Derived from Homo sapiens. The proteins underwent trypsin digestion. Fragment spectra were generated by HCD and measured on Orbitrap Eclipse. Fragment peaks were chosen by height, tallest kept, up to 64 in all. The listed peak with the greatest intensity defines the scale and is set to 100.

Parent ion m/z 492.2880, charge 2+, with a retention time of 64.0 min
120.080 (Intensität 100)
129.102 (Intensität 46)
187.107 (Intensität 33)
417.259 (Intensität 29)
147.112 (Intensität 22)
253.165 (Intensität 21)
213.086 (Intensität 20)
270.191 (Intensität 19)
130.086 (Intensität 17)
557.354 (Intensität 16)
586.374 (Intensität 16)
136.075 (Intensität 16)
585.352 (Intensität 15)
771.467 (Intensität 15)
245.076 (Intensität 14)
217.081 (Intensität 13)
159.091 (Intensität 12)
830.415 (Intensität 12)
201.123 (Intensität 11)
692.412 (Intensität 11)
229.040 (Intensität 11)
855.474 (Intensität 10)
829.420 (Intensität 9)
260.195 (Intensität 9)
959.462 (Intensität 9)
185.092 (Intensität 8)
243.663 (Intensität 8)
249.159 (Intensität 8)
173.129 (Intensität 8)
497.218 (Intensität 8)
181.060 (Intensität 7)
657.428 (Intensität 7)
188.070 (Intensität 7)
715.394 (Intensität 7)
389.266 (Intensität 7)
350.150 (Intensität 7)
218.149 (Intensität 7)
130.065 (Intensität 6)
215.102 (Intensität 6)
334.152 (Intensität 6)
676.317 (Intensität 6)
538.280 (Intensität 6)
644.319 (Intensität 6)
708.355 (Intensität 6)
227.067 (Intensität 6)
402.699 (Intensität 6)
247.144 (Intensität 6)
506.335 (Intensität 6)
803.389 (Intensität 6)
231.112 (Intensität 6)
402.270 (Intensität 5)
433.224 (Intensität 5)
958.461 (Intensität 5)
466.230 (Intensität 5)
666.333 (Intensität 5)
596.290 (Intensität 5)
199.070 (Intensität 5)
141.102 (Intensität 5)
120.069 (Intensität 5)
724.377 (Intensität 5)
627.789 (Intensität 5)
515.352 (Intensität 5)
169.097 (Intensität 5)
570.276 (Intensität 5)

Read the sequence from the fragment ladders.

The precursor appears at m/z 492.2880 with charge 2+; its neutral mass is 982.561 Da.

The y series is read from the C-terminus and starts from water plus a proton (19.018):
y1 147.112: +128.094 = K
y2 260.195: +113.083 = L/I
y4 506.335: +246.140 = tentatively F + V, order unknown
y5 692.412: +186.077 = W
y6 855.474: +163.062 = Y
Step from the final y ion to the whole peptide (MH+): 128.09 = K

These singly charged ions give only part of the sequence: KYW{246.140}LK. L stands for leucine or isoleucine, which have the same mass.

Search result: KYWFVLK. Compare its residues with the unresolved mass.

FV weighs 246.137, for the gap of 246.140.
Its calculated mass is 982.564 Da, and the precursor gives 982.561.

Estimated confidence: very high, 98%
Fragment ions: 147.112 y1 +K; 260.195 y2 +L; 506.335 y4 +FV; 692.412 y5 +W; 855.474 y6 +Y; 724.377 b5; 129.102 y1-H2O; 130.086 y1-NH3; 433.224 int(WFV); 497.218 int(YWF); 596.290 int(YWFV); 120.080 Imm-F; 136.075 Imm-Y; 159.091 Imm-W
Probable co-eluting peptide: LRFPAEDEFPDLSAHNNHM[+15.9949]AK (5+, m/z 491.83): 218.149 y2; 270.191 b2; 417.259 b3; 585.352 b5; 829.420 b7; 958.461 b8